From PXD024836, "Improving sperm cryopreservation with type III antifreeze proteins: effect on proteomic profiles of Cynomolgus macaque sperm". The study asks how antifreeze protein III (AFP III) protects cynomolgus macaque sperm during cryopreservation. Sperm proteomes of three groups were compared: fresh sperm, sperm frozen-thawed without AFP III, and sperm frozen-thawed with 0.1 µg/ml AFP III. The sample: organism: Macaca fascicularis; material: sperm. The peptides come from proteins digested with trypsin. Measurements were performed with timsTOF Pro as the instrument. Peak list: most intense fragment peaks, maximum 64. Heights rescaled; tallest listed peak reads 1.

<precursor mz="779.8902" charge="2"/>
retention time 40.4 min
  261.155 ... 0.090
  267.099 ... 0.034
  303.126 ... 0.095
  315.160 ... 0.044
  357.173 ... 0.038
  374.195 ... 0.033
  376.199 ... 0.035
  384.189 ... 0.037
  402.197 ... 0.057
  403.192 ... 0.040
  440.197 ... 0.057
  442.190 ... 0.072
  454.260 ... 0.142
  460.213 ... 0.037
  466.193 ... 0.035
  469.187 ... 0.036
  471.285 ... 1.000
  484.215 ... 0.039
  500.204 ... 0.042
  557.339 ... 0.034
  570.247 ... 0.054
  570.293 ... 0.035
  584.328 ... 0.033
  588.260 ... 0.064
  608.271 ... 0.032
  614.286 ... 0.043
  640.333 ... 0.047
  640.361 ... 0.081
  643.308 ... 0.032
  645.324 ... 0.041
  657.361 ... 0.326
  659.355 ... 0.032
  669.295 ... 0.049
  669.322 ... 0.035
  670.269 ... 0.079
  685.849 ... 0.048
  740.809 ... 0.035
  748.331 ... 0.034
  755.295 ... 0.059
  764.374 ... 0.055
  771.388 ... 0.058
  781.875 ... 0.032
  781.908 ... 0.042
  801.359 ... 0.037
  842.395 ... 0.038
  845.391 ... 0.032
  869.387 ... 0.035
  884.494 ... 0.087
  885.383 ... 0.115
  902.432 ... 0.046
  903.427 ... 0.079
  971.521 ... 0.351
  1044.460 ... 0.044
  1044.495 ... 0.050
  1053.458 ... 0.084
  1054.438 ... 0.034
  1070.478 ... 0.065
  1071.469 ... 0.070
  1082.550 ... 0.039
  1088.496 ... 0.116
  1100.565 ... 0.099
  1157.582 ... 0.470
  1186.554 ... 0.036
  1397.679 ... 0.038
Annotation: 261.155 (y2) | 471.285 (y4) | 657.361 (y5) | 884.494 (y7) | 971.521 (y8) | 1100.565 (y9) | 1157.582 (y10) | 685.849 (y12(2+)) | 303.126 (b3) | 402.197 (b4) | 588.260 (b6) | 902.432 (b9) | 1088.496 (b10) | 454.260 (y4-17) | 640.333 (y5-17) | 1082.550 (y9-18) | 570.293 (y10-18(2+)) | 384.189 (b4-18) | 442.190 (b5-17) | 570.247 (b6-18) | 885.383 (b9-17) | 1070.478 (b10-18) | 1071.469 (b10-17) | 771.388 (precursor-17(2+))
Peptide call: TSNVGESNLWPLNK [0.99]
Elemental formula: C68H107N19O23
Monoisotopic mass: 1557.7787 Da
Mass error: -8.3 ppm
Backbone bonds with an ion: 9 of 13
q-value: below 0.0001
Observed mass: 1557.766 Da
Residues whose order the peaks leave open: T1-S2, N8-L9, P11-L12, N13-K14